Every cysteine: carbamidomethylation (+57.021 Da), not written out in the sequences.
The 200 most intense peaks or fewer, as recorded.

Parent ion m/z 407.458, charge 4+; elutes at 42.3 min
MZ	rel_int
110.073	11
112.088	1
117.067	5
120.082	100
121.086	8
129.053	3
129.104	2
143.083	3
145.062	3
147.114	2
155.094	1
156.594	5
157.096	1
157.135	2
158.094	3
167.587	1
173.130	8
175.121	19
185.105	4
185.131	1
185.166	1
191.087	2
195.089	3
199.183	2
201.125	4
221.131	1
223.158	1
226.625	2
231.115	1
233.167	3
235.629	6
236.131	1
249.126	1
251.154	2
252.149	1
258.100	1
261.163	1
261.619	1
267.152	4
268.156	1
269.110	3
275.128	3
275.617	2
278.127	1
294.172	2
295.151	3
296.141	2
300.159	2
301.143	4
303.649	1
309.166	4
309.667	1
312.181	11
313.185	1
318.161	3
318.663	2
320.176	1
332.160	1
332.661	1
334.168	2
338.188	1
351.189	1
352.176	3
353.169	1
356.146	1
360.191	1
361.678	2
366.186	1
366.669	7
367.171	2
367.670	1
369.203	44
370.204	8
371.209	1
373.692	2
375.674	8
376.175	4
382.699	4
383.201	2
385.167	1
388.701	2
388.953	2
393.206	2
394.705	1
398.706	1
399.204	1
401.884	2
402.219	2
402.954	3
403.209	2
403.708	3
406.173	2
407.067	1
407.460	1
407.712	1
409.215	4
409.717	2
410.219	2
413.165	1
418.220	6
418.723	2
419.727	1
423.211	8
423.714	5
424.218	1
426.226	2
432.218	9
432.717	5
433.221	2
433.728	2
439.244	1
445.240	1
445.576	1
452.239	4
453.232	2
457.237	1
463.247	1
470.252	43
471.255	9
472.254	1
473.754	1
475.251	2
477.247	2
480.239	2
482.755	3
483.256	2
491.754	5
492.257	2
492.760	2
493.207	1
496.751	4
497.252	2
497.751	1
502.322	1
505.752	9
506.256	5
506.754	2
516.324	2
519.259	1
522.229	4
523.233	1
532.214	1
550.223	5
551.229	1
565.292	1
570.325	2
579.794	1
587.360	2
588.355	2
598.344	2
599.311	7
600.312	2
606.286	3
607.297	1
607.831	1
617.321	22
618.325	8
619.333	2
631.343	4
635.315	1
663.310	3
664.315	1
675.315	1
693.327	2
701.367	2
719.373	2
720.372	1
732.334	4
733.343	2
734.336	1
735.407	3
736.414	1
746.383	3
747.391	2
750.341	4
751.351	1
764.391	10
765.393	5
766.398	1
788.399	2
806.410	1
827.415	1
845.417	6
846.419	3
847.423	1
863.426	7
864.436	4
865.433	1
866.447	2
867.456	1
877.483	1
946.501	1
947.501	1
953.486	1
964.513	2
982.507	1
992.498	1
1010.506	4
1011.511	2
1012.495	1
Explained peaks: 110.073 = imm. H | 112.088 = imm. R-NH3 | 117.067 = a2 | 120.082 = imm. F | 121.086 = imm. F 13C | 145.062 = b2 | 156.594 = y2++ | 157.096 = y2++ 13C | 158.094 = y1-NH3 | 173.130 = internal LS-CO | 175.121 = y1 | 185.105 = y3++ | 195.089 = internal GH | 201.125 = internal LS | 221.131 = internal FT-CO | 223.158 = internal HL-CO | 226.625 = y4-H2O++ | 231.115 = internal FT-H2O | 233.167 = internal LF-CO | 235.629 = y4++ | 236.131 = y4++ 13C | 249.126 = internal FT | 251.154 = internal HL | 261.163 = internal LF | 269.110 = internal MH | 275.128 = internal HH | 275.617 = b5++ | 278.127 = internal TGH-H2O | 294.172 = y2-H2O | 295.151 = y2-NH3 | 296.141 = internal TGH | 300.159 = y5-H2O++ | 309.166 = y5++ | 309.667 = y5++ 13C | 312.181 = y2 | 313.185 = y2 13C | 320.176 = internal HLS-H2O | 332.160 = b6++ | 332.661 = b6++ 13C | 338.188 = internal HLS | 352.176 = y3-NH3 | 366.669 = b7-H2O++ | 367.171 = b7-H2O++ 13C | 367.670 = b7-H2O++ 13C2 | 369.203 = y3 | 370.204 = y3 13C | 371.209 = y3 13C2 | 373.692 = y6-H2O++ | 375.674 = b7++ | 376.175 = b7++ 13C | 382.699 = y6++ | 383.201 = y6++ 13C | 385.167 = a4 | 393.206 = y13++++ | 402.954 = parent-H2O++++ | 406.173 = internal MHH | 407.460 = parent++++ | 407.712 = parent++++ 13C | 413.165 = b4 | 423.211 = b8-H2O++ | 423.714 = b8-H2O++ 13C | 424.218 = b8-H2O++ 13C2 | 432.218 = b8++ | 432.717 = b8++ 13C | 433.221 = b8++ 13C2 | 439.244 = y7++ | 452.239 = y4-H2O | 470.252 = y4 | 471.255 = y4 13C | 472.254 = y4 13C2 | 473.754 = y8-H2O++ | 482.755 = y8++ | 483.256 = y8++ 13C | 496.751 = b9-H2O++ | 497.252 = b9-H2O++ 13C | 497.751 = b9-H2O++ 13C2 | 505.752 = b9++ | 506.256 = b9++ 13C | 506.754 = b9++ 13C2 | 522.229 = a5 | 523.233 = a5 13C | 532.214 = b5-H2O | 550.223 = b5 | 551.229 = b5 13C | 599.311 = y5-H2O | 600.312 = y5-H2O 13C | 607.831 = y10++ | 617.321 = y5 | 618.325 = y5 13C | 619.333 = y5 13C2 | 635.315 = a6 | 663.310 = b6 | 664.315 = b6 13C | 732.334 = b7-H2O | 733.343 = b7-H2O 13C | 746.383 = y6-H2O | 747.391 = y6-H2O 13C | 750.341 = b7 | 764.391 = y6 | 765.393 = y6 13C | 766.398 = y6 13C2 | 845.417 = b8-H2O | 846.419 = b8-H2O 13C | 847.423 = b8-H2O 13C2 | 863.426 = b8 | 864.436 = b8 13C | 865.433 = b8 13C2 | 877.483 = y7 | 946.501 = y8-H2O | 947.501 = y8-H2O 13C | 964.513 = y8 | 982.507 = a9 | 1010.506 = b9 | 1011.511 = b9 13C
Ranking:
1) GSMHHLSLFFTGHR, probability 0.99
PTMs: none; Formula: C73H107N23O18S; Calculated monoisotopic mass: 1625.7885 Da; Protein: Regulator of G-protein signaling 3 (RGS3, P49796); Protein positions: 991-1004; Protein's organism: Homo sapiens; Measured neutral mass: 1625.803 Da; Order not shown by the fragments: M3-H4

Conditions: The sample under study is from Homo sapiens. The fragmentation method was HCD.